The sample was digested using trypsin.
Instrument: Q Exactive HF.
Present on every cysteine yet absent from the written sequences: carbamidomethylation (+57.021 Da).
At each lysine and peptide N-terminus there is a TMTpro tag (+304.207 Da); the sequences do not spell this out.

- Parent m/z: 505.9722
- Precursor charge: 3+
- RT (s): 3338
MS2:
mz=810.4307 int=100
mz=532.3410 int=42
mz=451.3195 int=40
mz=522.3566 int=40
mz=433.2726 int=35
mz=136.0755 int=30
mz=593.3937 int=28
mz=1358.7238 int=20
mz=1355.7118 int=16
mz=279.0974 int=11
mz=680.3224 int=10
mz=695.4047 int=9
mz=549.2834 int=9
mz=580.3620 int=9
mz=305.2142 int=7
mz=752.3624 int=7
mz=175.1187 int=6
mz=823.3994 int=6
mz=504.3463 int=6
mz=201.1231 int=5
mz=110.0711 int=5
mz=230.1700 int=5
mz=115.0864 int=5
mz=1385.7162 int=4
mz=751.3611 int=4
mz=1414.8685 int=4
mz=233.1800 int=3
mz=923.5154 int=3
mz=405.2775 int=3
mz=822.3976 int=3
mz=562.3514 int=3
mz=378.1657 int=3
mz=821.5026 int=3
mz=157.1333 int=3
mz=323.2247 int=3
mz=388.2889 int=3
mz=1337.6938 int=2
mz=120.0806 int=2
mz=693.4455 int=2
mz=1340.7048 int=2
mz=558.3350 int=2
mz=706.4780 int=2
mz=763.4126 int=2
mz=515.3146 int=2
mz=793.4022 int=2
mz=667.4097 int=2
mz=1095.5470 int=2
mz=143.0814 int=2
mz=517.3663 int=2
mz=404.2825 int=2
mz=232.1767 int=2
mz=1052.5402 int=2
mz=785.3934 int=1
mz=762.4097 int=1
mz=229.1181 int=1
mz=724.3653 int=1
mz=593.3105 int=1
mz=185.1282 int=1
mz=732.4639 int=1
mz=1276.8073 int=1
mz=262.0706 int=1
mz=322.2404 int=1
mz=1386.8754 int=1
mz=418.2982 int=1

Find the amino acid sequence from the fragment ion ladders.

A neutral mass of 1514.895 Da follows from the precursor at m/z 505.9722 with charge 3+.

y series | from C-terminus | start H2O + H+ (19.018):
y1 451.3195: +432.3017 = K(+304.21)
y2 522.3566: +71.0371 = A
y3 593.3937: +71.0371 = A
y4 706.4780: +113.0843 = L/I
y5 821.5026: +115.0246 = D
From the last y ion up to MH+: 694.40 = unidentified residues

b ladder, starting at 1.007 for a proton, read from the N-terminus:
b1 433.2726: +432.2653 = Q with the terminal +304.21
b2 532.3410: +99.0684 = V
b3 695.4047: +163.0637 = Y
b4 810.4307: +115.0260 = D
b5 923.5154: +113.0847 = L/I
From the final b ion to the full peptide (MH+, water subtracted): 574.38 = unidentified residues

Result: QVYDIAAK, 1514.895 Da (calculated). The steps do not tell L from I, so the letters chosen there are not shown by the ladders.

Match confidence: firm
Labelled peaks: {"451.32": "y1", "522.36": "y2", "593.39": "y3", "706.48": "y4", "821.50": "y5", "433.27": "b1", "532.34": "b2", "695.40": "b3", "810.43": "b4", "923.52": "b5", "515.31": "b2-NH3", "793.40": "b4-NH3", "405.28": "a1", "504.35": "a2", "667.41": "a3", "115.09": "internal-AA-CO", "143.08": "internal-AA", "157.13": "internal-IA-CO", "185.13": "internal-IA", "201.12": "internal-DI-CO", "229.12": "internal-DI", "279.10": "internal-YD", "378.17": "internal-VYD", "136.08": "immonium Y", "305.21": "tag ion"}